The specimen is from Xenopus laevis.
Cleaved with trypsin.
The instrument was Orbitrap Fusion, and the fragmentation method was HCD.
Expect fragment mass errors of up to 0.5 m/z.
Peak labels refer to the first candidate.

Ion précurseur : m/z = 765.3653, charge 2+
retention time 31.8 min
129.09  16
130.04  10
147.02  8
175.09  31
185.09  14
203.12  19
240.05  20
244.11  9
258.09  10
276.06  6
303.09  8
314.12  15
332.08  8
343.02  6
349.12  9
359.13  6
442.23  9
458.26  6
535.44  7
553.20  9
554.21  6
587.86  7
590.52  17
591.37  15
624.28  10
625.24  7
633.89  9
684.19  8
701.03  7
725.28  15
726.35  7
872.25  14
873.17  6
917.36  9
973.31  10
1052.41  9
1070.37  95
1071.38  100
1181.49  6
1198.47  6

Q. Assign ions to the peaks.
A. y(4) 553.20; y(5) +A 624.28; y(6) +T 725.28; y(7) +F 872.25; y(8) +T 973.31; y(9) +P 1070.37; y(10) +Q 1198.47; b(2) +TT 203.12; b(3) +E 332.08; y(9)-H2O 1052.41; y(10)-NH3 1181.49; b(2)-H2O 185.09; b(3)-H2O 314.12; b(4)-H2O 442.23; y(1) or a(2) 175.09; y(6) iso1 726.35; y(7) iso1 873.17

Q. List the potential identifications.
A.
* TTEQPTFTASQYR, 0.99

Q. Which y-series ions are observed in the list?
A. y4, y5, y6, y7, y8, y9 and y10.

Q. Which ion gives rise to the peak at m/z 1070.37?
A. Ion: y(9). m/z: 1070.37. Corresponds to the last 9 residues (PTFTASQYR), charge 1+.

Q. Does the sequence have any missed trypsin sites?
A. No.